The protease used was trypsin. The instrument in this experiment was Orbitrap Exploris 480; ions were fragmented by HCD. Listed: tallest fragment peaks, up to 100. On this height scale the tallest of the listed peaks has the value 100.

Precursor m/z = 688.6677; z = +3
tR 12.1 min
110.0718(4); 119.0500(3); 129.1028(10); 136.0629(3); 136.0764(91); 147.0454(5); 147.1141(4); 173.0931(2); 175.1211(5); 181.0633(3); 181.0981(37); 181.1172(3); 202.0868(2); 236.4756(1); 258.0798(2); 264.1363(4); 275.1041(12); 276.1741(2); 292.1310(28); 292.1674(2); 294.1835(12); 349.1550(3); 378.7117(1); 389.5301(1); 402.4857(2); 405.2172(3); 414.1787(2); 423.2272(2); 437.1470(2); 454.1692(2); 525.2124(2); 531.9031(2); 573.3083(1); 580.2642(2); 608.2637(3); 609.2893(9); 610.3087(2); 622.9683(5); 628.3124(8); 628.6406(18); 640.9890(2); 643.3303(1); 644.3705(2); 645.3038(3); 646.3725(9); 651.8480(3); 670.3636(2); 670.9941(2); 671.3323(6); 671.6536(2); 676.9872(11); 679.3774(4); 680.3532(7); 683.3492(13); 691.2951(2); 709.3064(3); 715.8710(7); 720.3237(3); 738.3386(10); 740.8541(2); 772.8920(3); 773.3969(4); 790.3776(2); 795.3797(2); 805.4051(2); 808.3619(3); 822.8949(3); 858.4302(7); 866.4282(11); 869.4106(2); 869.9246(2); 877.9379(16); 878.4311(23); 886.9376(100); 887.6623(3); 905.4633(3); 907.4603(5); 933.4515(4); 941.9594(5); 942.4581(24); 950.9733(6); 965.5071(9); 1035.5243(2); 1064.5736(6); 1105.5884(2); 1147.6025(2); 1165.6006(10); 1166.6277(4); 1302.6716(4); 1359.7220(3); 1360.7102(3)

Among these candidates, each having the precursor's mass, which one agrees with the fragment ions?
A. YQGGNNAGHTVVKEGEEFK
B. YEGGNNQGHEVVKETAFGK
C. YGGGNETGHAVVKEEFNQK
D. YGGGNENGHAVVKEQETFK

A fits best. Matches among the b and y ions: 19 for A, 2 for B, 2 for C and 3 for D.

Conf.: 99%
Matched peaks: {"y17(2+)": 886.9376, "imm(Y)": 136.0764, "b2": 292.1310, "y18-17(2+)": 942.4581, "y17-17(2+)": 878.4311, "y17-18(2+)": 877.9379, "y2": 294.1835, "b2-17": 275.1041, "y7": 866.4282, "y1-18": 129.1028, "y6": 738.3386, "y10": 1165.6006, "y5": 609.2893, "y8": 965.5071, "y16(2+)": 858.4302, "y13(2+)": 715.8710, "y12(2+)": 680.3532, "y9": 1064.5736, "y18(2+)": 950.9733, "y18-18(2+)": 941.9594, "y11": 1302.6716, "y14(2+) 13C": 773.3969, "y1": 147.1141, "imm(H)": 110.0718, "a2": 264.1363, "y6-18": 720.3237, "y12": 1359.7220, "y3-18": 405.2172, "y14(2+)": 772.8920, "b3": 349.1550, "y11(2+)": 651.8480, "y3": 423.2272, "y10-18": 1147.6025, "y2-18": 276.1741, "y11-17(2+)": 643.3303}